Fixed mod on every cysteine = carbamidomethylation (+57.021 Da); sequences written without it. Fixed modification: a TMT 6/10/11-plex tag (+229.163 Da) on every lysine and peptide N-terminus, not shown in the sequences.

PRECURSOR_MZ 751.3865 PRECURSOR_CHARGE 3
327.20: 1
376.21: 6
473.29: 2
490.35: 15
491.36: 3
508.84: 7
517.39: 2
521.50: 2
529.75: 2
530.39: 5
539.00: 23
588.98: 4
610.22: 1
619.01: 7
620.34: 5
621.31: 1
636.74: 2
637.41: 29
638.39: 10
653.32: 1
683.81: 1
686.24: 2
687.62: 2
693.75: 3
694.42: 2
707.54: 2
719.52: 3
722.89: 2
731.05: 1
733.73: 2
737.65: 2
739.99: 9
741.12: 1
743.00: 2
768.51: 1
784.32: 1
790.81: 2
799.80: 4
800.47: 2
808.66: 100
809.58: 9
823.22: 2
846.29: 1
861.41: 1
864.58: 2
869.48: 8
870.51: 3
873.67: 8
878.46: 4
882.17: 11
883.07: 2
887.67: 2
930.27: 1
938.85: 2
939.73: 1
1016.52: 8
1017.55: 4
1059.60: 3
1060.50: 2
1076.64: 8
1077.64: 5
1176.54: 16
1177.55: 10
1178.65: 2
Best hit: IYFTDFCPDNLFNK, very high, 99%
PTMs: only the fixed ones
Calculated monoisotopic mass: 2251.1389 Da
Bonds covered: 7 of 13
Precursor neutral mass: 2251.138 Da
Peptide ends: one end was not made by the enzyme
Order taken from the database: I1-D5, P8-D9, N10-L11
Fragment ions:
- 376.21: y1
- 490.35: y2
- 637.41: y3
- 864.58: y5
- 1076.64: y7
- 539.00: y7^2+
- 619.01: y8^2+
- 869.48: b5
- 1016.52: b6
- 1176.54: b7
- 588.98: b7^2+
- 808.66: b11^2+
- 882.17: b12^2+
- 620.34: y3-NH3
- 1059.60: y7-NH3
- 491.36: y2 M+1
- 621.31: y3-NH3 M+1
- 638.39: y3 M+1
- 870.51: b5 M+1
- 1017.55: b6 M+1
- 1060.50: y7-NH3 M+1
- 1077.64: y7 M+1
- 1177.55: b7 M+1

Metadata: The sample analysed here came from Homo sapiens. Recorded for this sample: fraction: 5. Digestion enzyme: trypsin. The measurements used Orbitrap Fusion Lumos as the mass spectrometer and CID for fragmentation. MS2 resolution: low (0.5 m/z tolerance).